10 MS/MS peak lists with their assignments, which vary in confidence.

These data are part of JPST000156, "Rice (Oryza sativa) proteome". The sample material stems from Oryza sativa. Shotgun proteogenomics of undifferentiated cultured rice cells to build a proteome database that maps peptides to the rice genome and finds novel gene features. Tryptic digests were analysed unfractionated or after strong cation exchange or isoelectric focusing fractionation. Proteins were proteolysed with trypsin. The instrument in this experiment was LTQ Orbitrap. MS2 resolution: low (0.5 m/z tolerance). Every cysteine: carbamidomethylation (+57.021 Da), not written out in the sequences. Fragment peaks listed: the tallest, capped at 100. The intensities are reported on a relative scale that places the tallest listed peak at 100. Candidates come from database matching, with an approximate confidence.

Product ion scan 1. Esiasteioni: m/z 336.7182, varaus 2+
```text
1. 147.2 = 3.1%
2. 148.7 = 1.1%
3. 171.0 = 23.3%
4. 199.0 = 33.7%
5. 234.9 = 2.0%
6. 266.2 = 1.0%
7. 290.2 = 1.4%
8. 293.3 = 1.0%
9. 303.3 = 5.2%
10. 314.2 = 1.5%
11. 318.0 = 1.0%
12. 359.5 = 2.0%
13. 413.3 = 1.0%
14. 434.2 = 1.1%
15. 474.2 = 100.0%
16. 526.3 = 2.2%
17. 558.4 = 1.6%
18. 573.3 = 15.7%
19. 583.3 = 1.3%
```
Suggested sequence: none found

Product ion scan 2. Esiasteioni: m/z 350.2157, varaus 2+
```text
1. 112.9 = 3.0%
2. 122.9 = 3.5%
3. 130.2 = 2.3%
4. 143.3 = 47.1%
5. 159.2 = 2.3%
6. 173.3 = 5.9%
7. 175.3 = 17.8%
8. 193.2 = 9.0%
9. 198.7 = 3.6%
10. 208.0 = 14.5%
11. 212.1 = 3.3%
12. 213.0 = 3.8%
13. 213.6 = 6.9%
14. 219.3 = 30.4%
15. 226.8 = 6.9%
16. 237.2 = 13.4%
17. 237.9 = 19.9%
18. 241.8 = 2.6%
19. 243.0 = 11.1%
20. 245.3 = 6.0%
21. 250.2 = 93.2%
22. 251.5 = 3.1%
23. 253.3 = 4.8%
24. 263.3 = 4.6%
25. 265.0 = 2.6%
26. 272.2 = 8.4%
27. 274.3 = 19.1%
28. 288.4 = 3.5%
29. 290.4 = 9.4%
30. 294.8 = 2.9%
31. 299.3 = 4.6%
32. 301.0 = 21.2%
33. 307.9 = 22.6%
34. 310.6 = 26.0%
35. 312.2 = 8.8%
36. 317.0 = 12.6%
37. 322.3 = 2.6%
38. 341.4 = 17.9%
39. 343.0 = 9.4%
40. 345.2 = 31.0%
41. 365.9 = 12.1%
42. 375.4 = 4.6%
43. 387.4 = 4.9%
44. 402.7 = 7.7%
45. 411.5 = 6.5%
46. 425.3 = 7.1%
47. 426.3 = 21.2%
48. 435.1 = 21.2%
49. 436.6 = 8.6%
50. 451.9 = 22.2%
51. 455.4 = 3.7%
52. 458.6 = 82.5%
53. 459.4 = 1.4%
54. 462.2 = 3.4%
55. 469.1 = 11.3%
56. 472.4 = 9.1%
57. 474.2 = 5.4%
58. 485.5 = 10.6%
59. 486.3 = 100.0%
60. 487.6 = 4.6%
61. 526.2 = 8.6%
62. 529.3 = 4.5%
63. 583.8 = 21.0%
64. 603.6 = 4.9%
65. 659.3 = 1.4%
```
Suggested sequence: unassigned

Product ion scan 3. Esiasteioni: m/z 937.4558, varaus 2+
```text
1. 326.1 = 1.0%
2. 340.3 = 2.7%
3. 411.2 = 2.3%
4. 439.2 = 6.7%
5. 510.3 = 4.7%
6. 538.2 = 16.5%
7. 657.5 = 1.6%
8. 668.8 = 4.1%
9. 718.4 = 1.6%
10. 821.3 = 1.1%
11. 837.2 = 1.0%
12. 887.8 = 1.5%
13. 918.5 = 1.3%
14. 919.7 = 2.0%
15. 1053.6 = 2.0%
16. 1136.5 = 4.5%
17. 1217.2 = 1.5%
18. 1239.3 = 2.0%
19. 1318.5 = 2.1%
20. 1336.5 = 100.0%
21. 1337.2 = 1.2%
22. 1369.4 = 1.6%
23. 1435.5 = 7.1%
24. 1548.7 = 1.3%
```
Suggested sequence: no reliable match

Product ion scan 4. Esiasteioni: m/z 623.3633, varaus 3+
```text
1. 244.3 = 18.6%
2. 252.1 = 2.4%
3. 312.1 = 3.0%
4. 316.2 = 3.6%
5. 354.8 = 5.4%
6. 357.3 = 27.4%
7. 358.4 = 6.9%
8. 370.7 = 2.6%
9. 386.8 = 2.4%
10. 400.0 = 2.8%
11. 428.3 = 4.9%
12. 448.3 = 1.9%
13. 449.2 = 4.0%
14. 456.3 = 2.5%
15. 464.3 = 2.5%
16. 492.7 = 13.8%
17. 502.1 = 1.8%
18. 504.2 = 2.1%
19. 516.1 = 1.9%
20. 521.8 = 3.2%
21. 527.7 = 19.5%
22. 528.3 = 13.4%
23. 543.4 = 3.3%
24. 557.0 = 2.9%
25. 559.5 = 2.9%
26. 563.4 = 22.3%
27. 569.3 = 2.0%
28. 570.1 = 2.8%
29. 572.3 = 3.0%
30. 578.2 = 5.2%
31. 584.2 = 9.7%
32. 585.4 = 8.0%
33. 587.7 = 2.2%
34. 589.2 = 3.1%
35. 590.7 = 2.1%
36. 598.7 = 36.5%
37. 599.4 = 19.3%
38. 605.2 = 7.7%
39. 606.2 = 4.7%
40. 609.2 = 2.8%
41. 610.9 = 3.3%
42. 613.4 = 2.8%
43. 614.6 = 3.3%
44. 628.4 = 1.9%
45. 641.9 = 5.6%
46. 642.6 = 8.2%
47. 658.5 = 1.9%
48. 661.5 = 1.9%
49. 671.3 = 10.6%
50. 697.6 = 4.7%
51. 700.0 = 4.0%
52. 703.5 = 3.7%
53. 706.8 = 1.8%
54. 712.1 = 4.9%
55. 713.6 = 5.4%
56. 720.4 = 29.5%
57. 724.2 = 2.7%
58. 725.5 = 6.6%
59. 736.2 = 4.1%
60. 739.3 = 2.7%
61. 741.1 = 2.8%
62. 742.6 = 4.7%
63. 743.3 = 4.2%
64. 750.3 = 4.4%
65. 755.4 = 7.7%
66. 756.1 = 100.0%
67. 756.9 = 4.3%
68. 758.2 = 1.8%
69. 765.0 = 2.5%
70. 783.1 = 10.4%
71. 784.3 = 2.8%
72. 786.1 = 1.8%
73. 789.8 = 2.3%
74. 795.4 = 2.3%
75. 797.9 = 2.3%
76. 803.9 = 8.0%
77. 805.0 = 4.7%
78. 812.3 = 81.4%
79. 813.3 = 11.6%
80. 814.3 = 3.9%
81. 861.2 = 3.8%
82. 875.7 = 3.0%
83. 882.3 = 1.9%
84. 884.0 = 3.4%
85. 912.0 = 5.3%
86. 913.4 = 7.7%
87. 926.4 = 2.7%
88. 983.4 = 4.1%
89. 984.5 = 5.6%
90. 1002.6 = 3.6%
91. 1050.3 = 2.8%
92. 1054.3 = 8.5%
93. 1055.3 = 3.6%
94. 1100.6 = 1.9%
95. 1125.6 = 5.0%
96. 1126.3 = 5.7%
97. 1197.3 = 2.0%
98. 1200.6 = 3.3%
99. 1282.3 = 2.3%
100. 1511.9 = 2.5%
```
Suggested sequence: LQAQSALAEAAAASGVALPK selected as M+1
Confidence: 0.90
PTMs: none | Share of listed intensity explained: 63% | Order not fixed by the main ion series: L1-S5, L7-A8, E9-A10, G15-V16, P19-K20
Assignments: 244.3 = y2 | 357.3 = y3 | 428.3 = y4 | 584.2 = y6 | 671.3 = y7 | 528.3 = b5 | 599.4 = b6 | 783.1 = b8 | 983.4 = b10 | 492.7 = b10²⁺ | 1054.3 = b11 | 527.7 = b11²⁺ | 1125.6 = b12 | 563.4 = b12²⁺ | 598.7 = b13²⁺ | 642.6 = b14²⁺ | 720.4 = b16²⁺ | 756.1 = b17²⁺ | 812.3 = b18²⁺ | 795.4 = y9-H2O | 803.9 = b18-H2O²⁺ or b18-NH3²⁺ | 358.4 = y3 M+1 | 784.3 = b8 M+1 | 1055.3 = b11 M+1

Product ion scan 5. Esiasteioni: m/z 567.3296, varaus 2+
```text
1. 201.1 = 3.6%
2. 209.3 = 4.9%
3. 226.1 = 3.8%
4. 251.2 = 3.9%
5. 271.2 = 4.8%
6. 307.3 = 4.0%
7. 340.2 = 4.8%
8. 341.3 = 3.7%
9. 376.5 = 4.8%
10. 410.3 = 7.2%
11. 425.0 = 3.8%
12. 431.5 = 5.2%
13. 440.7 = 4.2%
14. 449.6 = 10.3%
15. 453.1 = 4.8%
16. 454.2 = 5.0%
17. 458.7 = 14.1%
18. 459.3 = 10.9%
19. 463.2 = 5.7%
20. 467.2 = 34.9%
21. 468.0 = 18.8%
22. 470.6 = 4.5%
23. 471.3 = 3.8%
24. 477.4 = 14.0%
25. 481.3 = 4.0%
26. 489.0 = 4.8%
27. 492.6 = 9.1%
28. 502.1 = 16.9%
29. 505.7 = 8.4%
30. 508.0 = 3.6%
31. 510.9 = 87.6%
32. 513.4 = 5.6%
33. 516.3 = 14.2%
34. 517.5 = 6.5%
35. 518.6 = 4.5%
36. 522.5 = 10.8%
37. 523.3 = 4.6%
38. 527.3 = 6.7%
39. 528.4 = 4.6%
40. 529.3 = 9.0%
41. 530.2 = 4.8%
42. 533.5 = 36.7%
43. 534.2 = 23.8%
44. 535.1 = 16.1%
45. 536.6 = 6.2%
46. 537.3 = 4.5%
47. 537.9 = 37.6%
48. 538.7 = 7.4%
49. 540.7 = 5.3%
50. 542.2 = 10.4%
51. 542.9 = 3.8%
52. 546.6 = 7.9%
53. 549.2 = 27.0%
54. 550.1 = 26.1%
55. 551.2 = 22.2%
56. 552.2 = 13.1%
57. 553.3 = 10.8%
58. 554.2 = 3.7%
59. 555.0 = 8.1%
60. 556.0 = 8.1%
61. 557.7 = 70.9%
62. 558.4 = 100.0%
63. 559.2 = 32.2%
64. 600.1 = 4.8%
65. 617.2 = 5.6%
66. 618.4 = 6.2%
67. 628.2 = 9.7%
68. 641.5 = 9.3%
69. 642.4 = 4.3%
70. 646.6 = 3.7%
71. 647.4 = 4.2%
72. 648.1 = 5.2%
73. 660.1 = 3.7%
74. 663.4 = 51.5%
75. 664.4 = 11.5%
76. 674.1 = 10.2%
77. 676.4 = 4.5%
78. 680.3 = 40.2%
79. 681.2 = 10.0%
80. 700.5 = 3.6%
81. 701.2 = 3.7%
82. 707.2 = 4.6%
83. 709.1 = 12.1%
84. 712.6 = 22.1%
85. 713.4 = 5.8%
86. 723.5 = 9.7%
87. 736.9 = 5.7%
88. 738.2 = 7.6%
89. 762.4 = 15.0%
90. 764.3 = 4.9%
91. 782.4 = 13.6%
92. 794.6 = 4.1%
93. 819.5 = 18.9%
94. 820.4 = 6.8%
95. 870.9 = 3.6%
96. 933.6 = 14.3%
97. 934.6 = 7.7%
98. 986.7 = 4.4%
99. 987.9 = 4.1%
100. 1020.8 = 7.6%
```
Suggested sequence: ISNGVSVTTKK
Confidence: 0.99
PTMs: none | Share of listed intensity explained: 23% | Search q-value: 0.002 | Order not fixed by the main ion series: S6-V7, T8-K11
Assignments: 477.4 = y4 | 663.4 = y6 | 762.4 = y7 | 819.5 = y8 | 933.6 = y9 | 467.2 = y9²⁺ | 510.9 = y10²⁺ | 201.1 = b2 | 459.3 = y4-H2O | 454.2 = b5-NH3 | 664.4 = y6 M+1 | 820.4 = y8 M+1 | 934.6 = y9 M+1

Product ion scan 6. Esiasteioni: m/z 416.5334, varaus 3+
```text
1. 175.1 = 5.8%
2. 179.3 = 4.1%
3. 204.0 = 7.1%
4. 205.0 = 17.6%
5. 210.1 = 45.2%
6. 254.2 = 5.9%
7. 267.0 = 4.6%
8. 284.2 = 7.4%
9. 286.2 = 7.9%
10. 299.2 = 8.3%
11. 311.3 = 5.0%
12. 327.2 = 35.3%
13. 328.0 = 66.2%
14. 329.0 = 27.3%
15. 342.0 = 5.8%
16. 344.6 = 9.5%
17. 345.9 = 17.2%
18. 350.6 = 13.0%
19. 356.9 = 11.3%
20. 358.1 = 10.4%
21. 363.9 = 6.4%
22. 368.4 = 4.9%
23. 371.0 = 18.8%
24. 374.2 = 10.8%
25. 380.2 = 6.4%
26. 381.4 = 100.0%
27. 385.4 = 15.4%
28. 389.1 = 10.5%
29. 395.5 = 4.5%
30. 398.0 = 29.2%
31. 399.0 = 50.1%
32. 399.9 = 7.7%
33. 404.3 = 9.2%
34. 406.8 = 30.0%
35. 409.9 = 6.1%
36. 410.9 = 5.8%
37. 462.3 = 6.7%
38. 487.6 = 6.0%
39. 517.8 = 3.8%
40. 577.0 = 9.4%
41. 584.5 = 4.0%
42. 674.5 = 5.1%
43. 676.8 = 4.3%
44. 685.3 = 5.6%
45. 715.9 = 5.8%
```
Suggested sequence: no reliable match

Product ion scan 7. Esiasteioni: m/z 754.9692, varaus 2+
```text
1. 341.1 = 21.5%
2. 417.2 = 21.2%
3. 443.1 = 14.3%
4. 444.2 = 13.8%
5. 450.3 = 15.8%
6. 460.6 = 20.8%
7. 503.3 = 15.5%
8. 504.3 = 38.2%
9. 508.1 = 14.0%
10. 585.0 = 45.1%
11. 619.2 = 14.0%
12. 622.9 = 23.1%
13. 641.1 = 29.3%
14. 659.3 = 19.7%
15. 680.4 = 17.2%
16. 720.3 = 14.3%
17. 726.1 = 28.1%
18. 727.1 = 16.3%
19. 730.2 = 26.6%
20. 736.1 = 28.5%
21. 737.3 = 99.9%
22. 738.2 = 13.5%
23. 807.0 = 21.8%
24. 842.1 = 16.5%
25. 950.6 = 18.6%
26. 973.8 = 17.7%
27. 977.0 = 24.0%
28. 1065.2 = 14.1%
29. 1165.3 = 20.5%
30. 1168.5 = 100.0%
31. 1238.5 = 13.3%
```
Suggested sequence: unidentified

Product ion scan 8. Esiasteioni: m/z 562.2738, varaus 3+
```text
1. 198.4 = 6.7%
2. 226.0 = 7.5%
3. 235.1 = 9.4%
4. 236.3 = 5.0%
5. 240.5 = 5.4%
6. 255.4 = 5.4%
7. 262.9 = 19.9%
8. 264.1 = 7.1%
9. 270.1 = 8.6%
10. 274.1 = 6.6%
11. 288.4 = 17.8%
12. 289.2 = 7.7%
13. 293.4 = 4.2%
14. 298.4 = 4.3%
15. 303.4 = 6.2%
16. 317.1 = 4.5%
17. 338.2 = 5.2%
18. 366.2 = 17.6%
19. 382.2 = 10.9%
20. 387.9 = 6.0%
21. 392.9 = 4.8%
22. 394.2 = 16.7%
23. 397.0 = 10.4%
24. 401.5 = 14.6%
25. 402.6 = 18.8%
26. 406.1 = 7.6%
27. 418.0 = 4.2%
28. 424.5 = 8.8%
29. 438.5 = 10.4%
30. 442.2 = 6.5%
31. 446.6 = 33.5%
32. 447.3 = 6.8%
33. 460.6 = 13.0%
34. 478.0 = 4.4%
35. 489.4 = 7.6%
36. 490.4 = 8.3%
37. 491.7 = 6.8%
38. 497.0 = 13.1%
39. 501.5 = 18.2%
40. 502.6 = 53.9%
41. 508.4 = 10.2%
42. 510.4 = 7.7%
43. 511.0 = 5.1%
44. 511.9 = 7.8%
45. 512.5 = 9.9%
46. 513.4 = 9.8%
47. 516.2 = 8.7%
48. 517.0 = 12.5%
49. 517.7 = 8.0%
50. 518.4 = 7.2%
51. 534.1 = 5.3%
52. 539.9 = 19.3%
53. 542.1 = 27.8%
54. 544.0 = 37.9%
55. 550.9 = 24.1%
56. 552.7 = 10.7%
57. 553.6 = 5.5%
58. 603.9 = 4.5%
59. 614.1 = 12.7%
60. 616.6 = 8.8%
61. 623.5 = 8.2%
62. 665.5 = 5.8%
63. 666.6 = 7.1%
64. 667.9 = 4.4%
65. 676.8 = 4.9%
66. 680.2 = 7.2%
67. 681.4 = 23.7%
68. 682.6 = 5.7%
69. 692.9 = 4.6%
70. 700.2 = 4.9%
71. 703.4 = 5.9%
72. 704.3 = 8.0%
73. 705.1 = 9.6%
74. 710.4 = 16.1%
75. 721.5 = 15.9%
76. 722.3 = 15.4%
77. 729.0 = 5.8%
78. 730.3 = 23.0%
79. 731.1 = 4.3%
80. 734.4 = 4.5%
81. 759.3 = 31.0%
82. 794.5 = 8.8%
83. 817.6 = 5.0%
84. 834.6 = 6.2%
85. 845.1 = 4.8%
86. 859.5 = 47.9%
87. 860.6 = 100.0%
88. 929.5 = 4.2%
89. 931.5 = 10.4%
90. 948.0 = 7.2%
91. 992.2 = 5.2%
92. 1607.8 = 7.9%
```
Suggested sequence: none found

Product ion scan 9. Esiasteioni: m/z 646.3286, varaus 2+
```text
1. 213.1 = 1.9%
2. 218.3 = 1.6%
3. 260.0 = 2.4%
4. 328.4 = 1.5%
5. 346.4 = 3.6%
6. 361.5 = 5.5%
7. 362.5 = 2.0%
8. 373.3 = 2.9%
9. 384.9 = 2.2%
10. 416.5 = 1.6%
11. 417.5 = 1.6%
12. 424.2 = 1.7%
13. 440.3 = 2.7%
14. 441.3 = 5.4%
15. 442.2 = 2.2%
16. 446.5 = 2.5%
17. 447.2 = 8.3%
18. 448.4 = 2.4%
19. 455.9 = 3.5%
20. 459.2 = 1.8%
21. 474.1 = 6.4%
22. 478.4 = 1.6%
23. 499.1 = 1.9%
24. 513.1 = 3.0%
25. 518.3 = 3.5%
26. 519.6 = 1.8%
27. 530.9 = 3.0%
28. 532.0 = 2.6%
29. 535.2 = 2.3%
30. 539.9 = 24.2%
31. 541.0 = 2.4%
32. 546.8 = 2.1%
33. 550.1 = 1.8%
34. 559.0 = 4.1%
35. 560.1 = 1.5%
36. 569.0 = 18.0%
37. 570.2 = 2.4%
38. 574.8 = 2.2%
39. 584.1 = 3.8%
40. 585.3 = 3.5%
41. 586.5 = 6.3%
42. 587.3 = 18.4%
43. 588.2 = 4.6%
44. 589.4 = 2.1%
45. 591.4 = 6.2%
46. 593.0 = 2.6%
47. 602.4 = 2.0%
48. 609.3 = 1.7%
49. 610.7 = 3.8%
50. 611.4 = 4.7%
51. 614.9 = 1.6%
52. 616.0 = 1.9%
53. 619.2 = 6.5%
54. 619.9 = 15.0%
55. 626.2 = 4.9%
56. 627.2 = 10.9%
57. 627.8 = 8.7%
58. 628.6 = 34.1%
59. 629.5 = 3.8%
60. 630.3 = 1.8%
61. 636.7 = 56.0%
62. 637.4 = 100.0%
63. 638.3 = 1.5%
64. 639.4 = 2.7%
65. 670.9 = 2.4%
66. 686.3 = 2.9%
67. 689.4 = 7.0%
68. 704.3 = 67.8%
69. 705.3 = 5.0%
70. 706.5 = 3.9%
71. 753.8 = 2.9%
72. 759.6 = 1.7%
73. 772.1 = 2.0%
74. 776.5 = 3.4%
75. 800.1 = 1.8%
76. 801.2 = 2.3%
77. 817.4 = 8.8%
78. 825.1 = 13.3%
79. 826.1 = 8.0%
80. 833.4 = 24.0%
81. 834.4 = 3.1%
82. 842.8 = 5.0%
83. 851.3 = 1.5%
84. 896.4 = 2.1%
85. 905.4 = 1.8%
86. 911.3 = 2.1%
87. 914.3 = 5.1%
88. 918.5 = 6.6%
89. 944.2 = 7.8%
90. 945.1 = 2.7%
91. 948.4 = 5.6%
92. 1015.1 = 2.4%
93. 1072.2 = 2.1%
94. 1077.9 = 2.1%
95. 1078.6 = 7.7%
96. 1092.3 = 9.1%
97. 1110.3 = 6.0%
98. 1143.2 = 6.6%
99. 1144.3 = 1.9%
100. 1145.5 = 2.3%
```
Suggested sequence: QAGSDGSSQLTLK
Confidence: 0.99
PTMs: none | Share of listed intensity explained: 24% | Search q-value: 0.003 | Order not fixed by the main ion series: Q1-A2, G3-S4, G6-S7, L10-T11, L12-K13
Assignments: 260.0 = y2 | 474.1 = y4 | 602.4 = y5 | 689.4 = y6 | 833.4 = y8 | 948.4 = y9 | 1092.3 = y11 | 801.2 = b9-NH3 | 914.3 = b10-NH3 | 637.4 = precursor-H2O²⁺ | 834.4 = y8 M+1

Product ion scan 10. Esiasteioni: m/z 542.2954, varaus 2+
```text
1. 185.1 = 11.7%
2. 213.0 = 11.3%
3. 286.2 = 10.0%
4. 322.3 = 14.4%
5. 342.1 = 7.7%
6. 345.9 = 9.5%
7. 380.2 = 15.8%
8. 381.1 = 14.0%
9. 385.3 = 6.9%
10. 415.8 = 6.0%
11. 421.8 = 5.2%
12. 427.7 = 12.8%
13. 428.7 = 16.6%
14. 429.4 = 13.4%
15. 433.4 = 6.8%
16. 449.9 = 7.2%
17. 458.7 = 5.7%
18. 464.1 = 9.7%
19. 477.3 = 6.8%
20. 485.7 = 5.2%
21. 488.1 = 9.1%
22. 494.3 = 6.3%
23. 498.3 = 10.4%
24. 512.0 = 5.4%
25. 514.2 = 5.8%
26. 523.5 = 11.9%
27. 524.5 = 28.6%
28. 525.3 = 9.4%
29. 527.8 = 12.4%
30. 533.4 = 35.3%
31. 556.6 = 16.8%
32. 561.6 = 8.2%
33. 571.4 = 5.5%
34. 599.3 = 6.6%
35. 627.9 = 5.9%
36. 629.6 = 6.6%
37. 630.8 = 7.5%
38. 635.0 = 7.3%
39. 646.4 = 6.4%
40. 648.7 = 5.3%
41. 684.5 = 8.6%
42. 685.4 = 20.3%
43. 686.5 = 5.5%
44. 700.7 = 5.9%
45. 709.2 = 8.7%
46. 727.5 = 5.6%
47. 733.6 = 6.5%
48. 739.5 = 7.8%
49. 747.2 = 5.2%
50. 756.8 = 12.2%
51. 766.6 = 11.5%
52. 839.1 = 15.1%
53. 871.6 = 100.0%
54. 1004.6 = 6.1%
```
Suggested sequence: VISVEYAFR
Confidence: 0.50
Assignments: 322.3 = y2 | 556.6 = y4 | 685.4 = y5 | 871.6 = y7 | 766.6 = y6-H2O | 185.1 = a2 | 533.4 = precursor-H2O²⁺ | 686.5 = y5 M+1